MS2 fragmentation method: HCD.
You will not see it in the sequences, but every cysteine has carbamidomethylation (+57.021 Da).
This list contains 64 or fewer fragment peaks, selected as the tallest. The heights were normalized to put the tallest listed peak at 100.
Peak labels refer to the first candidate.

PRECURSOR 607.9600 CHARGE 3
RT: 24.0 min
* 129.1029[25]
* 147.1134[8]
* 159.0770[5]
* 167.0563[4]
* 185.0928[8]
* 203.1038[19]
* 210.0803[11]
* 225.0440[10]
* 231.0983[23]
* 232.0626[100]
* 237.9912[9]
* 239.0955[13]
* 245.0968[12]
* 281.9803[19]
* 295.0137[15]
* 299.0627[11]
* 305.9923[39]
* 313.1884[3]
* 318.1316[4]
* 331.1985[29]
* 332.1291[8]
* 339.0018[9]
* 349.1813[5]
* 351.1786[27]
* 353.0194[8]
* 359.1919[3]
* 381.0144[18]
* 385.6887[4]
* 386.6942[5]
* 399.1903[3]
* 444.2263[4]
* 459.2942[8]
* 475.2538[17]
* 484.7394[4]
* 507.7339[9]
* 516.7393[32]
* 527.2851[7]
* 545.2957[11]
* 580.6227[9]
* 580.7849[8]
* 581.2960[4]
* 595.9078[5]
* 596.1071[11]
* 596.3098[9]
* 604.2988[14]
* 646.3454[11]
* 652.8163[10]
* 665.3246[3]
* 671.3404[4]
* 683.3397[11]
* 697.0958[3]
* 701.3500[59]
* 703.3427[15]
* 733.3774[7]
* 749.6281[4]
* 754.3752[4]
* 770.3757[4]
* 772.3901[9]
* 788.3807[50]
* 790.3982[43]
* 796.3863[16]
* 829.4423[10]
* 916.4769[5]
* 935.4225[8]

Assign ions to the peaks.
y1 +K: 147.1134
y3 +PS: 331.1985
y5 +GS: 475.2538
y6 +E: 604.2988
y7 +P: 701.3500
y7(2+): 351.1786
y8 +S: 788.3807
y9 +M[+15.9949]: 935.4225
y10(2+) +P: 516.7393
b3 +KTE: 359.1919
b5 +SV: 545.2957
b6 +T: 646.3454
b7 +S: 733.3774
b8 +G: 790.3982
b9(2+) +P: 444.2263
y1-H2O: 129.1029
y3-H2O: 313.1884
y7-H2O: 683.3397
y8-H2O: 770.3757
y8-H2O(2+): 385.6887
y10-CH4SO(2+): 484.7394
y10-H2O(2+): 507.7339
b5-H2O: 527.2851
b8-H2O: 772.3901
b8-H2O(2+): 386.6942
internal SP: 185.0928
internal TE-CO: 203.1038
internal TE: 231.0983
internal PM[+15.9949]: 245.0968
internal TES: 318.1316
internal PM[+15.9949]S: 332.1291

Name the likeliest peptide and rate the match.
KTESVTSGPM[+15.9949]SPEGSPSK
Certainty: very high, 99%